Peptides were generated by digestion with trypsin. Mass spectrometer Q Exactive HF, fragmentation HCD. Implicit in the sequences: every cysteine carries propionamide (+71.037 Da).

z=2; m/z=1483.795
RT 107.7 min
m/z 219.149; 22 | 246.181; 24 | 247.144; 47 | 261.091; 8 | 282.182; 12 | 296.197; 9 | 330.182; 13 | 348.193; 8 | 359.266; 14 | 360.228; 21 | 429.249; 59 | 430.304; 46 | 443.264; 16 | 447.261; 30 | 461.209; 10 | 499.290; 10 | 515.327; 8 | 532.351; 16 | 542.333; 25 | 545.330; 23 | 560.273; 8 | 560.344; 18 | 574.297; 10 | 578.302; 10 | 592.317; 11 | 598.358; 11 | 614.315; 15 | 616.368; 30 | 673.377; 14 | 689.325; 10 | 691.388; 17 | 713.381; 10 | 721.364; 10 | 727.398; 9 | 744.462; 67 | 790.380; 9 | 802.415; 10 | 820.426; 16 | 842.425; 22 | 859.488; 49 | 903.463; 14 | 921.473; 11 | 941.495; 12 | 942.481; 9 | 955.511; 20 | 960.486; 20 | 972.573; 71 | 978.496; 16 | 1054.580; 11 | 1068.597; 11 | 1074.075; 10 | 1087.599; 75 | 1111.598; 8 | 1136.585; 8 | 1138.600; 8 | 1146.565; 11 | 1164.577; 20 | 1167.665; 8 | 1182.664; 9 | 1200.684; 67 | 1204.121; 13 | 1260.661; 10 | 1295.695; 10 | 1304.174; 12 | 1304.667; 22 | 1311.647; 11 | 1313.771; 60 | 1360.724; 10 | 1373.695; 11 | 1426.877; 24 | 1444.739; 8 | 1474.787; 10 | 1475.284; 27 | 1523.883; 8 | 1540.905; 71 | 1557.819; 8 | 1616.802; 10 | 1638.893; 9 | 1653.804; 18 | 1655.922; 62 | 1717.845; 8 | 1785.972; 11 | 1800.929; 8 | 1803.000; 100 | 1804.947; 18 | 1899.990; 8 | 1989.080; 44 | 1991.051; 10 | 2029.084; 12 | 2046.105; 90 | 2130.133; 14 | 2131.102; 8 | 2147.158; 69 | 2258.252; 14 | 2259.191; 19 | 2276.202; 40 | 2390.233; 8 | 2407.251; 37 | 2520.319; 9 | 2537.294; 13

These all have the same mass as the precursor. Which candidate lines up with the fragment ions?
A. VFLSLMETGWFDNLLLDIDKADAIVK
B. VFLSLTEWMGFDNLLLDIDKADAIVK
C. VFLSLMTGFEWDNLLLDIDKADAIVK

VFLSLMETGWFDNLLLDIDKADAIVK, candidate A. The matched b and y ions number 39 for A, 31 for B and 31 for C.

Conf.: 0.99
Labelled peaks:
a2	219.15
y2	246.18
b2	247.14
internal ME	261.09
internal FLS-H2O	330.18
internal FLS	348.19
y3	359.27
b3	360.23
b4-H2O	429.25
y4	430.30
b4	447.26
internal SLME	461.21
a5	532.35
b5-H2O	542.33
y5	545.33
b5	560.34
y6-H2O	598.36
y6	616.37
b6-H2O	673.38
b6	691.39
y7	744.46
b7-H2O	802.42
b7	820.43
y8	859.49
b8-H2O	903.46
b8	921.47
b9-H2O	960.49
y9	972.57
b9	978.50
y19++	1074.08
y10	1087.60
a10	1136.59
y20++	1138.60
b10-H2O	1146.57
b10	1164.58
y11-H2O	1182.66
y11	1200.68
y21++	1204.12
y22++	1260.66
y23++	1304.17
b23++	1304.67
b11	1311.65
y12	1313.77
y24++	1360.72
precursor-H2O++	1474.79
precursor-NH3++	1475.28
y14-NH3	1523.88
y14	1540.91
y15-NH3	1638.89
b14	1653.80
y15	1655.92
y16-NH3	1785.97
y16	1803.00
y17	1989.08
y18-NH3	2029.08
y18	2046.11
y19-NH3	2130.13
y19	2147.16
y20	2276.20
y21	2407.25
y22	2520.32
b22	2537.29